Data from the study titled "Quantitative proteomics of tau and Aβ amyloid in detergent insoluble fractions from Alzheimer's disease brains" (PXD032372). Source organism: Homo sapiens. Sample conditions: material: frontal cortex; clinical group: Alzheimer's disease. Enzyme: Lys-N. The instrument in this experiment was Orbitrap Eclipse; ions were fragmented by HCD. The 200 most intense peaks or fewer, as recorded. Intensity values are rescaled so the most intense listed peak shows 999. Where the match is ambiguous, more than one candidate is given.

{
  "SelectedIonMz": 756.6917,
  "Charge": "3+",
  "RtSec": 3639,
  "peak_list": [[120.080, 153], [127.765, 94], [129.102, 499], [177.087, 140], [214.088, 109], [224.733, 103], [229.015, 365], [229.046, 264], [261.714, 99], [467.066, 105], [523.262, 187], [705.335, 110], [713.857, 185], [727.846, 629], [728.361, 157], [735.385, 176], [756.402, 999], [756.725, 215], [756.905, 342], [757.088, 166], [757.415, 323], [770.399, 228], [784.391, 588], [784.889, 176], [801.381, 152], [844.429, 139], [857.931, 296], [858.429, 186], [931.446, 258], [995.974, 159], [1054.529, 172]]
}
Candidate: KEEGEAFAREHGLIFM(ox)ETSA
Reliability: good, 90%
PTMs: oxidation on M16
Chemical formula: C98H150N26O34S
Precursor error: +0.2 ppm
Matched intensity: 33%
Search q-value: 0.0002
Protein: Ras-related protein Rab-2A (RAB2A, P61019)
Organism: Homo sapiens
Peak annotations: y2 (177.087); b13++ (727.846); b14++ (784.391); b15++ (857.931); b16++ (931.446); b17++ (995.974); imm F (120.080); b14++ isotope (784.889); b15++ isotope (858.429)